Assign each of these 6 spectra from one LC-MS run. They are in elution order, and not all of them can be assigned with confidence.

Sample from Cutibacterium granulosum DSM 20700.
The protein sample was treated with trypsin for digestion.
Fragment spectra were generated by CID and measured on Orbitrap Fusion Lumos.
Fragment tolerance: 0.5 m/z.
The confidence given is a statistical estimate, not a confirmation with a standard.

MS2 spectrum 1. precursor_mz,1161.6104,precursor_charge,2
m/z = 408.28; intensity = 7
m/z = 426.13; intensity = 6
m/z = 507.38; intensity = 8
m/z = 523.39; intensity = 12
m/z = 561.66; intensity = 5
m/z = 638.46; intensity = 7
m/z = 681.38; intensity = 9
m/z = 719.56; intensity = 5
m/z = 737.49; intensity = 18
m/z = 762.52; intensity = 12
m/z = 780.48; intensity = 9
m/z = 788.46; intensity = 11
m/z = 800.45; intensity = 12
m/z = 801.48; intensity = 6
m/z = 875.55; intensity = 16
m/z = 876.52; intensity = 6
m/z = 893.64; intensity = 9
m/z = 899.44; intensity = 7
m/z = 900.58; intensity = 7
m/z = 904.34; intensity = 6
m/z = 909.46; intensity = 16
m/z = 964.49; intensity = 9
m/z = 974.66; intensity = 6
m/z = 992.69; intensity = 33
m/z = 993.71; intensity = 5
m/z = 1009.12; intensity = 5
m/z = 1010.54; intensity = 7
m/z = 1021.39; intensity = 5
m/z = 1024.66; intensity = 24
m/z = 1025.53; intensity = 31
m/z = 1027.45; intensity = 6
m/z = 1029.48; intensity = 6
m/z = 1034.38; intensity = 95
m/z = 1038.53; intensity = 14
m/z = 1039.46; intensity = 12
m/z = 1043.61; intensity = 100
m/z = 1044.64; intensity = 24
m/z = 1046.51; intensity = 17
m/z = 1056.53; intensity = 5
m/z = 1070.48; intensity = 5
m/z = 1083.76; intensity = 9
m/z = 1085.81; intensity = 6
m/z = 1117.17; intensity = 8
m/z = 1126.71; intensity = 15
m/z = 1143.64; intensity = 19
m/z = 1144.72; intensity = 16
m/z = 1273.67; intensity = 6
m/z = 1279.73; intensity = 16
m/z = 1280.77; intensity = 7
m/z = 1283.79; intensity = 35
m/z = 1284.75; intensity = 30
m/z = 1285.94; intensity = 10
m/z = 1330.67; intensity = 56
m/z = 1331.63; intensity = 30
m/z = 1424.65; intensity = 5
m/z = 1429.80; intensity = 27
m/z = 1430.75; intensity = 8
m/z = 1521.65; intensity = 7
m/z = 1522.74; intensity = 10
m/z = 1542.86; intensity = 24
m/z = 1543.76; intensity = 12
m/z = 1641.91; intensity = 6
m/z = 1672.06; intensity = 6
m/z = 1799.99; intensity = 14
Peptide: GVVPGLGTVLVGDDPASHQYVGGK - 99%
Formula: C103H164N28O33
Mass error: +2.0 ppm
Intensity explained: 57%
Cleavages seen: 11 of 23
Assignments:
- y7, 788.46
- y8, 875.55
- y10, 1043.61
- y12, 1273.67
- y13, 1330.67
- y15, 1542.86
- y16, 1641.91
- y21 2+, 1034.38
- y22 2+, 1083.76
- b8, 681.38
- b9, 780.48
- b10, 893.64
- b11, 992.69
- b14, 1279.73
- b18, 1672.06
- b9-H2O, 762.52
- b11-H2O, 974.66
- y5 or b6, 523.39
- y14 or b16-H2O, 1429.80
- y18 or b19, 1799.99
- y8 M+1, 876.52
- b11 M+1, 993.71
- y10 M+1, 1044.64
- b14 M+1, 1280.77
- y13 M+1, 1331.63
- y15 M+1, 1543.76

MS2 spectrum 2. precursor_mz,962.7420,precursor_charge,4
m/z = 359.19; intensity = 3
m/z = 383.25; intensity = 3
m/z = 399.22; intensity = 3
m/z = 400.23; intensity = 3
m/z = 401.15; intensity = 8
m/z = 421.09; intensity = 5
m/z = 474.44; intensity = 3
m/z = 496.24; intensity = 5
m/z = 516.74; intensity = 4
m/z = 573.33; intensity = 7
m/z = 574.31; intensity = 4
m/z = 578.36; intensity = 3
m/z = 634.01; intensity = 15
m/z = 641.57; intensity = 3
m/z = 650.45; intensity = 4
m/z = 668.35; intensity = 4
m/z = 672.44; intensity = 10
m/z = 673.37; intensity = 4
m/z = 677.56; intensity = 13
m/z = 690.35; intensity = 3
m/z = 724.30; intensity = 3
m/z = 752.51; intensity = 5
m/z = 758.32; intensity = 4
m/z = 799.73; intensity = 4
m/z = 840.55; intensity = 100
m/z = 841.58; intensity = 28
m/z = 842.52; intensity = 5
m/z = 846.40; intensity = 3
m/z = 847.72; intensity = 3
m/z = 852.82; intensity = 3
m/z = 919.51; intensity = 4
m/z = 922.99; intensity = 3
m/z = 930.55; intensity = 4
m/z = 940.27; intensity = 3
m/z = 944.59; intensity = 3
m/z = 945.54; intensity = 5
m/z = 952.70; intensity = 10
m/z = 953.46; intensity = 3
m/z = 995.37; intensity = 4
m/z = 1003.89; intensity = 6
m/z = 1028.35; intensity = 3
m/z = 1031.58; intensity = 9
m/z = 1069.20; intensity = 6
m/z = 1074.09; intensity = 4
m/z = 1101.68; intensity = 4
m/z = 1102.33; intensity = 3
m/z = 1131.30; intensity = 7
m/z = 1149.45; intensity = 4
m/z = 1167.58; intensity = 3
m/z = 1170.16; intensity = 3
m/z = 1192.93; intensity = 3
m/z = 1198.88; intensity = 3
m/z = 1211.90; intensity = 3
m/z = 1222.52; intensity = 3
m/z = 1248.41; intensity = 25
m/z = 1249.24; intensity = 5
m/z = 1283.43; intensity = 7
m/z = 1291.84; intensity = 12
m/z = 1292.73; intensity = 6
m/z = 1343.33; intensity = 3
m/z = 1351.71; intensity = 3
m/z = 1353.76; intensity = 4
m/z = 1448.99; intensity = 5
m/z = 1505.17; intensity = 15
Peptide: DPQVGQVHVAPGNPGTASFAVNHDVSPTDLPAVVDLAR - 90%
Formula: C168H263N49O55
Mass error: +2.6 ppm
Intensity explained: 57%
Cleavages seen: 10 of 37
Protein match: Phosphoribosylamine--glycine ligase (purD, U1EYA3)
Assignments:
- y3, 359.19
- y4, 474.44
- y5, 573.33
- y6, 672.44
- y8, 840.55
- y12 2+, 634.01
- y13, 1353.76
- y13 2+, 677.56
- b7, 724.30
- b10, 1031.58
- b19 2+, 930.55
- b25 2+, 1248.41
- b26 2+, 1291.84
- b30 2+, 1505.17
- b12-H2O, 1167.58
- y6 M+1, 673.37
- y8 M+1, 841.58

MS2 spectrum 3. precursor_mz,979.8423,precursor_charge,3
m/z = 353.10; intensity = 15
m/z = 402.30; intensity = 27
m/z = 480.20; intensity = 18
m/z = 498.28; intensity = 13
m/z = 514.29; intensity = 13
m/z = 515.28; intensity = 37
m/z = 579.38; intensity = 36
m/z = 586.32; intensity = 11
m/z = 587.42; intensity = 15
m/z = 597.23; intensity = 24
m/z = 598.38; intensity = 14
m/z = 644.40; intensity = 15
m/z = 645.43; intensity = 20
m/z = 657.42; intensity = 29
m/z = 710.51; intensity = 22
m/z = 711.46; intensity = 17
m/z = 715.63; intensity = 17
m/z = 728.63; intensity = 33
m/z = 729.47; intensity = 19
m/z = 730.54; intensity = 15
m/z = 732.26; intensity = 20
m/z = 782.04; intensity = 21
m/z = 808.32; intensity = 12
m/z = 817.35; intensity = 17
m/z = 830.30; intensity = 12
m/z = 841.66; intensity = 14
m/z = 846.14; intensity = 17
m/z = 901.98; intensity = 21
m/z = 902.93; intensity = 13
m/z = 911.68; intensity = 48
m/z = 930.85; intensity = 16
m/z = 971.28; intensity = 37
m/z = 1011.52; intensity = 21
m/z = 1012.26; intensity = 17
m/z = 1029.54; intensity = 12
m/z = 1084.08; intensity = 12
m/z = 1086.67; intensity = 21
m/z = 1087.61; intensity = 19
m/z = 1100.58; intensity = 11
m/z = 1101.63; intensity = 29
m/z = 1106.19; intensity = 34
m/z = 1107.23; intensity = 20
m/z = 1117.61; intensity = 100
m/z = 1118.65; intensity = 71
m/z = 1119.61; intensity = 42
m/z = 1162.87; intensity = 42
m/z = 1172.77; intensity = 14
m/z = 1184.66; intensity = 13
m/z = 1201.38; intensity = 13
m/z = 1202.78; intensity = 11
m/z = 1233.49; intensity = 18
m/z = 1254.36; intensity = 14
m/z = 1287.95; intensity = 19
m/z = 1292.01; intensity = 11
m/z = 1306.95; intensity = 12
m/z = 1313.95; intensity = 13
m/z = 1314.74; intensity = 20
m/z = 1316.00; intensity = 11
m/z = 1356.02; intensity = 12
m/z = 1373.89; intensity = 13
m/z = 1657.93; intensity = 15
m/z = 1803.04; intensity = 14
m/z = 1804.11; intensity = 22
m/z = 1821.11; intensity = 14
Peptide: EEVGTVITSGDGIAHIAGLPSAM[+15.9949]ANELLR - 60%
Assignments:
- y5, 644.40
- y6, 715.63
- y10, 1117.61
- y20 2+, 1011.52
- y24 3+, 808.32
- b7, 728.63
- b19, 1821.11
- y10-NH3, 1100.58
- y24-H2O 2+, 1202.78
- b5-H2O, 498.28
- b6-H2O, 597.23
- b7-H2O, 710.51
- b19-H2O 2+, 901.98
- b22-H2O 2+, 1029.54
- b7 M+1, 729.47
- y10 M+1, 1118.65

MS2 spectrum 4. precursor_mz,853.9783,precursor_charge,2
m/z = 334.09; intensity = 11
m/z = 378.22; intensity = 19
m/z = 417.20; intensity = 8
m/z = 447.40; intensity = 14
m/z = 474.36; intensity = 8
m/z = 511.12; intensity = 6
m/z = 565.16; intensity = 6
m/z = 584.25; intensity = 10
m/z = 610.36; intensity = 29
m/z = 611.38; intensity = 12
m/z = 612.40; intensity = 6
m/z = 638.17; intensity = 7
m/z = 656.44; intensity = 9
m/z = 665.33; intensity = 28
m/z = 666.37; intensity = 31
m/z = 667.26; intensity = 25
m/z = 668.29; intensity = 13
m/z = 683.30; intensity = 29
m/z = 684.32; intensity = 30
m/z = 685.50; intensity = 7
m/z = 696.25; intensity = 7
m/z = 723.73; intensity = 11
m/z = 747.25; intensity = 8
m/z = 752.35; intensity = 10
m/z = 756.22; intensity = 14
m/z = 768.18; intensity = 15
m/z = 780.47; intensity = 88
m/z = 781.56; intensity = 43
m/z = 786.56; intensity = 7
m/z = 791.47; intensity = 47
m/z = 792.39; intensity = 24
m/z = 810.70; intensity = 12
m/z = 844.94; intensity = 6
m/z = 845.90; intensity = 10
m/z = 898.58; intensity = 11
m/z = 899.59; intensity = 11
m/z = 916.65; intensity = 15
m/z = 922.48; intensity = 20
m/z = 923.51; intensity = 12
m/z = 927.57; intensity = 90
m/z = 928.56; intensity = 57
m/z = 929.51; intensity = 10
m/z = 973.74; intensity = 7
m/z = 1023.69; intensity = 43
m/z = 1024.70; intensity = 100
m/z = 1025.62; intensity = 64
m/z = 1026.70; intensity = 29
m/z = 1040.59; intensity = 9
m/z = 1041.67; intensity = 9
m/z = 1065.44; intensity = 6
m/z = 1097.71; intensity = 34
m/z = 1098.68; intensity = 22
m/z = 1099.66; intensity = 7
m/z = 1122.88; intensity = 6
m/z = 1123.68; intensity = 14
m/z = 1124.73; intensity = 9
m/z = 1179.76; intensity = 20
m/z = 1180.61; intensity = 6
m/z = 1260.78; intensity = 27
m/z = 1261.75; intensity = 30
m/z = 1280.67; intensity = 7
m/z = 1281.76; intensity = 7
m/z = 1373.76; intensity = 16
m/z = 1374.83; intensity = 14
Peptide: TILVTGVTMPTSIAFR - 90%
Formula: C77H131N19O22S
Mass error: -1.0 ppm
Intensity explained: 23%
Cleavages seen: 7 of 15
Assignments:
- y7, 791.47
- y8, 922.48
- y9, 1023.69
- y10, 1122.88
- y11, 1179.76
- y12, 1280.67
- y14 2+, 747.25
- b7, 684.32
- b9, 916.65
- b7-H2O, 666.37
- b9-H2O, 898.58
- a7, 656.44
- parent-H2O 2+, 844.94
- b7 M+1, 685.50
- y7 M+1, 792.39
- y8 M+1, 923.51
- y11 M+1, 1180.61

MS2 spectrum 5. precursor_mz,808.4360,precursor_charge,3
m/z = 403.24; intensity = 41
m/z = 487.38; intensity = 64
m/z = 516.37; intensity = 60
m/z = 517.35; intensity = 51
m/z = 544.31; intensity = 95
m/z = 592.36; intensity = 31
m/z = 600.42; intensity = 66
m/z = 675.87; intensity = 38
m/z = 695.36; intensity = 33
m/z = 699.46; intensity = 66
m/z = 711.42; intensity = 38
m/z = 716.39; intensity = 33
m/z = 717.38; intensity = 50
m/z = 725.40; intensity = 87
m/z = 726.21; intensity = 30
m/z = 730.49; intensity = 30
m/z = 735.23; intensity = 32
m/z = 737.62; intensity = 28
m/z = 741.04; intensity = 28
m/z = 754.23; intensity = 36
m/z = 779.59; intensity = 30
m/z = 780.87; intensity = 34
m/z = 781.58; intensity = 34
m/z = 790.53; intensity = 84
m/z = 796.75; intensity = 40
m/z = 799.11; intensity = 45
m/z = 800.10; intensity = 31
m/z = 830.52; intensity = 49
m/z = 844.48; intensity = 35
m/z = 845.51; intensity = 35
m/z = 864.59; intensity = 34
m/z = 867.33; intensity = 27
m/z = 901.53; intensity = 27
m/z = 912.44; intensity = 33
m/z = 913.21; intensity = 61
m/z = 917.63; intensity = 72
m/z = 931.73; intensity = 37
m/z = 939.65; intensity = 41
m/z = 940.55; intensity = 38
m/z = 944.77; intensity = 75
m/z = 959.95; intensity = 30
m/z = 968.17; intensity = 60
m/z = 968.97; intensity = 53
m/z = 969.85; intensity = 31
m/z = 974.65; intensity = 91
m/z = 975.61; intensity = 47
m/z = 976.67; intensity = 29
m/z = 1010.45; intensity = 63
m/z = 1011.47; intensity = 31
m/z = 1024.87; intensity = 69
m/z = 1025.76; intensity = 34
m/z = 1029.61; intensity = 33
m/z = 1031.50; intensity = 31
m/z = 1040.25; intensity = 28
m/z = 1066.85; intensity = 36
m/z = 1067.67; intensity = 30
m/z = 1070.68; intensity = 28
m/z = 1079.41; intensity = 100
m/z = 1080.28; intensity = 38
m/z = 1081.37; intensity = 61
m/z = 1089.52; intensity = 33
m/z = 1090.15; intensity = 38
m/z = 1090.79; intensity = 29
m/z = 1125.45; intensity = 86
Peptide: IGAHDSLLMIGGAGGVGSMVIQLAR - 90%
Formula: C104H179N31O31S2
Mass error: +1.5 ppm
Intensity explained: 23%
Cleavages seen: 7 of 24
Protein match: Zinc-type alcohol dehydrogenase-like protein (L860_08735, A0A9X5LTD4)
Assignments:
- y4, 487.38
- y5, 600.42
- y6, 699.46
- y7, 830.52
- y8, 917.63
- y9, 974.65
- b15 2+, 675.87
- b16 2+, 725.40
- b17 2+, 754.23
- b20 2+, 912.44
- b21-H2O 2+, 959.95
- y9 M+1, 975.61

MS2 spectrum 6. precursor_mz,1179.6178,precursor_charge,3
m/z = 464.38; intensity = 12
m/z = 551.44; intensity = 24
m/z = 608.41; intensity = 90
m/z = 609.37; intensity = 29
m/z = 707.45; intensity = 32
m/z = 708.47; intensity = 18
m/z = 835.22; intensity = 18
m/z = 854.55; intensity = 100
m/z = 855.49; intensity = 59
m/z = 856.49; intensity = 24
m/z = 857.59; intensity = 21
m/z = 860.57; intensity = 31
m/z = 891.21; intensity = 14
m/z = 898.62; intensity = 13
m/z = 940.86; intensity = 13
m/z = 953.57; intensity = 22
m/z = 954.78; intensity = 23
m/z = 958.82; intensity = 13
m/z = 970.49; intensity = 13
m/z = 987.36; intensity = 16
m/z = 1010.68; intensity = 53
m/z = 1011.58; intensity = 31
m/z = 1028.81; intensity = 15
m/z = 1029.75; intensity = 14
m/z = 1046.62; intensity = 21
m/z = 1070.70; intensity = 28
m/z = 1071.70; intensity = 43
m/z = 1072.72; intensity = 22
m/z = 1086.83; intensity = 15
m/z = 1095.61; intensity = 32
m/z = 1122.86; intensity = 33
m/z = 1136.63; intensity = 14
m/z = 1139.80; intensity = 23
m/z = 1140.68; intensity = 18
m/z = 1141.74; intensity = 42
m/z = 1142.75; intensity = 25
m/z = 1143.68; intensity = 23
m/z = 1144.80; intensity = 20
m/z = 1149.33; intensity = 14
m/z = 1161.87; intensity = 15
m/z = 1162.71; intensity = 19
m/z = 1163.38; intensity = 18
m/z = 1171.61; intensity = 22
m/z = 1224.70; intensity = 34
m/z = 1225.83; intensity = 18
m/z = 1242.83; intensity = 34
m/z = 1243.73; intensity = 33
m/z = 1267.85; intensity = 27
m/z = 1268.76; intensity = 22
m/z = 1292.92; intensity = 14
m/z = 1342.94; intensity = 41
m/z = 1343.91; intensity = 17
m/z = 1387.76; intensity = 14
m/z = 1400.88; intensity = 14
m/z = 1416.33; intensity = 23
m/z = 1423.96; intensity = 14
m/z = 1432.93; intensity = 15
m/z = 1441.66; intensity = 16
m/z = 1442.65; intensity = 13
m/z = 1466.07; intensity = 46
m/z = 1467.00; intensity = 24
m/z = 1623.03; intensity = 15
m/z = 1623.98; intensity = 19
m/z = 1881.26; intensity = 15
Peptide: LPVVMFVAGGVATPADAALVMQMGAEGVFVGSGIFK - 90%
Formula: C162H258N38O44S3
Mass error: +1.0 ppm
Intensity explained: 49%
Cleavages seen: 13 of 35
Protein match: Pyridoxal 5'-phosphate synthase subunit PdxS (pdxS, A0A9X5LS62)
Assignments:
- y4, 464.38
- y5, 551.44
- y6, 608.41
- y7, 707.45
- y8, 854.55
- y10, 1010.68
- y13, 1267.85
- b11, 1070.70
- b12, 1141.74
- b13, 1242.83
- b19 2+, 891.21
- b20 2+, 940.86
- b27 2+, 1292.92
- b13-H2O, 1224.70
- y9 or b10-H2O, 953.57
- y11 or y23-NH3 2+, 1139.80
- y6 M+1, 609.37
- y7 M+1, 708.47
- y8 M+1, 855.49
- y10 M+1, 1011.58
- b12 M+1, 1142.75
- b13-H2O M+1, 1225.83
- b13 M+1, 1243.73
- y13 M+1, 1268.76